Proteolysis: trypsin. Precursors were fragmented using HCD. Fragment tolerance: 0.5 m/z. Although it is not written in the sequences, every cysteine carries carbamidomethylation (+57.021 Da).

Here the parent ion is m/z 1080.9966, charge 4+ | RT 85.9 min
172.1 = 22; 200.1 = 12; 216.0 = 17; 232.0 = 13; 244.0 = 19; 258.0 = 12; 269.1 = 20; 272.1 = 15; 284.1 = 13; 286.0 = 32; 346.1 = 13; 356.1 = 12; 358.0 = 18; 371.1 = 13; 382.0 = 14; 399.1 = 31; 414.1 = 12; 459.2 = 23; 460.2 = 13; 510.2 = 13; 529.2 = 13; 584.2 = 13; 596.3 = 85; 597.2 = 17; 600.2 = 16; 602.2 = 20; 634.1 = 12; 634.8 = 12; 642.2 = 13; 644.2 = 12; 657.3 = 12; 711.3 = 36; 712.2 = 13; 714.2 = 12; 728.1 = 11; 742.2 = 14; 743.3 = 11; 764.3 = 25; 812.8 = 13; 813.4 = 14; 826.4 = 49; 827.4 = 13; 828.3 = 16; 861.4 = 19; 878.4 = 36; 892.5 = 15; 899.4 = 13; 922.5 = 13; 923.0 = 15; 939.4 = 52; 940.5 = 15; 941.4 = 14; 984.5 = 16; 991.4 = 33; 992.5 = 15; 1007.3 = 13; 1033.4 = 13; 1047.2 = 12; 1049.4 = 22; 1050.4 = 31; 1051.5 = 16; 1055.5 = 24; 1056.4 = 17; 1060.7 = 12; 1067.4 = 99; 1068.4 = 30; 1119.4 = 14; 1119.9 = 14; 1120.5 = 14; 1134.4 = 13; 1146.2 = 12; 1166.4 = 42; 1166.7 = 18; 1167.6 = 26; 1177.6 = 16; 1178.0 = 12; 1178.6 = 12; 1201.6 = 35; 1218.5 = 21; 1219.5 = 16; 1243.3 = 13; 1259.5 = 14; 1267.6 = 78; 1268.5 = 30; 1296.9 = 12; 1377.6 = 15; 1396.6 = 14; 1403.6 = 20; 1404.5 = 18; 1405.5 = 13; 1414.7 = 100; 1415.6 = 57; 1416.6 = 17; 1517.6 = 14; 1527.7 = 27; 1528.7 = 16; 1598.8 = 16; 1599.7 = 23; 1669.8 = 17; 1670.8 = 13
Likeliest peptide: NGNLQYDLHYWLGNECSQDESGAAAIFTVQLDDHLNGR, confident
Mods: only the fixed ones | Formula: C186H274N54O64S | Monoisotopic mass: 4319.9567 Da | Error: +0.1 ppm | Matched intensity: 55% | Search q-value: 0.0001
Annotated peaks: 172.1: b2, 232.0: y2, 258.0: a3, 286.0: b3, 346.1: y3, 356.1: y6++, 399.1: b4, 459.2: y4, 596.3: y5, 597.2: y5 isotope, 711.3: y6, 712.2: y6 isotope, 826.4: y7, 827.4: y7 isotope, 878.4: y24+++, 899.4: y17++, 939.4: y8, 940.5: y8 isotope, 1050.4: y9-NH3, 1051.5: y9-NH3 isotope, 1055.5: b9, 1056.4: b9 isotope, 1067.4: y9, 1068.4: y9 isotope, 1166.4: y10, 1218.5: b10, 1219.5: b10 isotope, 1267.6: y11, 1268.5: y11 isotope, 1396.6: y12-H2O, 1414.7: y12, 1415.6: y12 isotope, 1517.6: b12, 1527.7: y13, 1528.7: y13 isotope, 1598.8: y14, 1669.8: y15, 1670.8: y15 isotope